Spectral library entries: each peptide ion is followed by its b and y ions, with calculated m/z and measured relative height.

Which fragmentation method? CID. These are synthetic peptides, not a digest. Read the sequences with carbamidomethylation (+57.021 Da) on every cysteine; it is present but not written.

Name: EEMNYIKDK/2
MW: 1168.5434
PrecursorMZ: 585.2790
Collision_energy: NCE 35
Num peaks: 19
252.163 5 y(4)²⁺
259.092 22 b(2)
262.140 46 y(2)
390.133 68 b(3)
390.235 68 y(3)
454.713 13 b(7)²⁺
456.236 100 y(7)²⁺
503.319 87 y(4)
504.176 37 b(4)
512.226 68 b(8)²⁺
520.758 84 y(8)²⁺
666.382 62 y(5)
667.239 40 b(5)
780.323 80 b(6)
780.425 80 y(6)
908.418 13 b(7)
911.466 88 y(7)
1023.445 66 b(8)
1040.508 10 y(8)

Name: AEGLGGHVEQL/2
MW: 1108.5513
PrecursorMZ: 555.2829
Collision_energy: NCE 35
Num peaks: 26
201.087 13 b(2)
258.108 12 b(3)
260.160 11 y(2)
313.169 1 y(5)²⁺
361.185 1 b(8)²⁺
370.190 1 y(7)²⁺
371.193 16 b(4)
389.203 5 y(3)
425.706 3 b(9)²⁺
426.732 1 y(8)²⁺
428.214 2 b(5)
455.243 13 y(9)²⁺
485.235 1 b(6)
488.271 3 y(4)
489.736 100 b(10)²⁺
519.764 3 y(10)²⁺
622.294 5 b(7)
625.330 1 y(5)
682.352 5 y(6)
721.363 12 b(8)
739.373 43 y(7)
850.405 37 b(9)
852.457 4 y(8)
909.479 29 y(9)
978.464 12 b(10)
1038.521 1 y(10)

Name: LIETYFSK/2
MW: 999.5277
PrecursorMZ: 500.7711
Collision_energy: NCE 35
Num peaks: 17
147.113 1 y(1)
227.175 22 b(2)
234.145 1 y(2)
272.642 1 y(4)²⁺
323.166 1 y(5)²⁺
356.218 3 b(3)
381.213 2 y(3)
387.687 1 y(6)²⁺
444.229 1 y(7)²⁺
457.266 2 b(4)
544.277 3 y(4)
620.329 1 b(5)
645.324 11 y(5)
767.397 1 b(6)
774.367 100 y(6)
854.429 1 b(7)
887.451 3 y(7)

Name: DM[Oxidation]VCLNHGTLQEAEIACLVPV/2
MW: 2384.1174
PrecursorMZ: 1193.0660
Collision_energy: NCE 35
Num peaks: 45
362.138 1 b(3)
427.292 1 y(4)
522.169 1 b(4)
579.258 1 b(10)²⁺
587.322 1 y(5)
635.253 1 b(5)
643.287 1 b(11)²⁺
658.359 2 y(6)
707.808 1 b(12)²⁺
743.327 2 b(13)²⁺
749.296 1 b(6)
771.443 1 y(7)
807.848 6 b(14)²⁺
818.922 1 y(15)²⁺
864.390 11 b(15)²⁺
875.943 1 y(16)²⁺
886.355 6 b(7)
899.909 19 b(16)²⁺
900.486 19 y(8)
932.485 1 y(17)²⁺
943.376 2 b(8)
971.523 8 y(9)
979.924 32 b(17)²⁺
1012.501 6 y(18)²⁺
1036.466 100 b(18)²⁺
1044.424 4 b(9)
1062.035 1 y(19)²⁺
1100.566 1 y(10)
1134.526 5 b(20)²⁺
1135.552 4 y(20)²⁺
1157.508 6 b(10)
1228.624 1 y(11)
1285.566 7 b(11)
1341.708 1 y(12)
1414.609 5 b(12)
1442.756 1 y(13)
1485.646 5 b(13)
1499.777 2 y(14)
1614.689 6 b(14)
1636.836 1 y(15)
1727.773 9 b(15)
1750.879 1 y(16)
1798.810 6 b(16)
1863.963 1 y(17)
1958.840 1 b(17)